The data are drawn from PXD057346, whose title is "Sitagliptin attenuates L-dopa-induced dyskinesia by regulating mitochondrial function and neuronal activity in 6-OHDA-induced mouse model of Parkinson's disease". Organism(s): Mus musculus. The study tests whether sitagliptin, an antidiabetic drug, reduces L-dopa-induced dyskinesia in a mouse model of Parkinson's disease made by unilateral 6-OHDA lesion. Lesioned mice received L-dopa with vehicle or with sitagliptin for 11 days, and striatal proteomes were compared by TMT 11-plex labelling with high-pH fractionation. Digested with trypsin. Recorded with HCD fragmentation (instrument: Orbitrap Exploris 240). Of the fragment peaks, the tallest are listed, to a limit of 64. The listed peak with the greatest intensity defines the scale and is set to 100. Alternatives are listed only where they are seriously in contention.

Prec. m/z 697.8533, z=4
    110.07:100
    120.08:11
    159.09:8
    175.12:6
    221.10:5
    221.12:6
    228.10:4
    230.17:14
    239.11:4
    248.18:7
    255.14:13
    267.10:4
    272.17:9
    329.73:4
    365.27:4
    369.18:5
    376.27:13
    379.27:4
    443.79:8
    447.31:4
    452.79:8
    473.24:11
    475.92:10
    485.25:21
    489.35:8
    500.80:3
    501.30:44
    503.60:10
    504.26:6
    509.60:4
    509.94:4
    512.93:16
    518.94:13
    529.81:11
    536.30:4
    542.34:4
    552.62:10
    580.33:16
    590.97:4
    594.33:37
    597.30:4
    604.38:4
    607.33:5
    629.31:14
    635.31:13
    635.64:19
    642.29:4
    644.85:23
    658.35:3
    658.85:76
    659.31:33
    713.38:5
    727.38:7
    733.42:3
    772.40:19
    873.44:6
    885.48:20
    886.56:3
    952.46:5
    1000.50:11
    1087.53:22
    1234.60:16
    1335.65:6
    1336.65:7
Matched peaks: 175.12 is y1 +R | 272.17 is y2 +P | 473.24 is y4 +SN | 659.31 is y5 +W | 772.40 is y6 +I | 885.48 is y7 +L | 1000.50 is y8 +D | 1087.53 is y9 +S | 1234.60 is y10 +F | 1335.65 is y11 +T | 329.73 is b2²⁺ +[+229.1629]-K[+229.1629]A | 379.27 is b3²⁺ +V | 886.56 is b4 +E | 443.79 is b4²⁺ | 501.30 is b5²⁺ +N[+0.9840] | 529.81 is b6²⁺ +G | 594.33 is b7²⁺ +E | 658.85 is b8²⁺ +E | 727.38 is b9²⁺ +H | 485.25 is b9³⁺ | 518.94 is b10³⁺ +T | 952.46 is b13²⁺ +FSD | 635.31 is b13³⁺ | 255.14 is y2-NH3 | 369.18 is y3-NH3 | 642.29 is y5-NH3 | 221.10 is internal HT-H2O | 239.11 is internal HT | 267.10 is internal EH | 110.07 is Imm-H | 120.08 is Imm-F | 159.09 is Imm-W | 230.17 is intact tag | 635.64 is b13³⁺ M+1 | 1336.65 is y11 M+1
Hits:
  [+229.1629]-K[+229.1629]AVEN[+0.9840]GEEHTFSDLIWSNPR (0.99)
Mass error: -14.1 ppm; Share of listed intensity explained: 74%; Cleavages seen: 17 of 19; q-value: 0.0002; Protein's organism: Mus musculus; Precursor neutral mass: 2787.384 Da